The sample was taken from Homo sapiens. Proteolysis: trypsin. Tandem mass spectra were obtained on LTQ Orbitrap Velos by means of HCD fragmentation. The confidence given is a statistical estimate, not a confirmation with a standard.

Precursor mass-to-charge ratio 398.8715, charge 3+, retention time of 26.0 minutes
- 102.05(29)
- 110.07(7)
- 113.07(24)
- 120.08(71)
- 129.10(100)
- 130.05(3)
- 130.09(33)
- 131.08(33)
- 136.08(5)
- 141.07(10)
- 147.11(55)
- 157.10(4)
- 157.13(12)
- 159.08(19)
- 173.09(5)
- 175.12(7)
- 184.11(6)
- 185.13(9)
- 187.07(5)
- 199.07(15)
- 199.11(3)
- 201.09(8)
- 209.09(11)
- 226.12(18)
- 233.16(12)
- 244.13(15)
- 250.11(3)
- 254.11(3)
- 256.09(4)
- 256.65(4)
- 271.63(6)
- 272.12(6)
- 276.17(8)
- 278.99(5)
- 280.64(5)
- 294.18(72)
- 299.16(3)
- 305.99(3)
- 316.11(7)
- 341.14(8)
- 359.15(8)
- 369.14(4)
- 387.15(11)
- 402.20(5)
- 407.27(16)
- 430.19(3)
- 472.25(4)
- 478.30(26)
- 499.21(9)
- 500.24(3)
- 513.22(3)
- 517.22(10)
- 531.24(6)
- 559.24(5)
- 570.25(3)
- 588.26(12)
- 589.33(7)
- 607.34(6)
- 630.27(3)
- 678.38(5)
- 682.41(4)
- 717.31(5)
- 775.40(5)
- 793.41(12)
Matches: {"GTDKDAEALFK": "very high, 99%"}
Error: -0.1 ppm
Bond coverage: 8 of 10
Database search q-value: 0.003
Source protein: Caspase-7 (CASP7, P55210)
Organism: Homo sapiens
Peptide ends: one end was not made by the enzyme
Fragment ions: {"immonium E": 102.05, "immonium F": 120.08, "y1-H2O+": 129.10, "y1-NH3+": 130.09, "a2+": 131.08, "b2-H2O+": 141.07, "y1+": 147.11, "AL-CO internal": 157.13, "b2+": 159.08, "AE-CO internal": 173.09, "AL internal": 185.13, "DA internal": 187.07, "AE internal": 201.09, "DK internal": 244.13, "b5-H2O++": 250.11, "AEA-H2O internal": 254.11, "b3-H2O+": 256.09, "AEA internal": 272.12, "y2-H2O+": 276.17, "y2+": 294.18, "DAE internal": 316.11, "b7++": 359.15, "DAEA internal": 387.15, "b4+": 402.20, "y3+": 407.27, "DKDA internal": 430.19, "y4+": 478.30, "b5-H2O+": 499.21, "b5+": 517.22, "b6-H2O+": 570.25, "b6+": 588.26, "y5-H2O+": 589.33, "y5+": 607.34, "y6+": 678.38, "b7+": 717.31, "y7-H2O+": 775.40, "y7+": 793.41}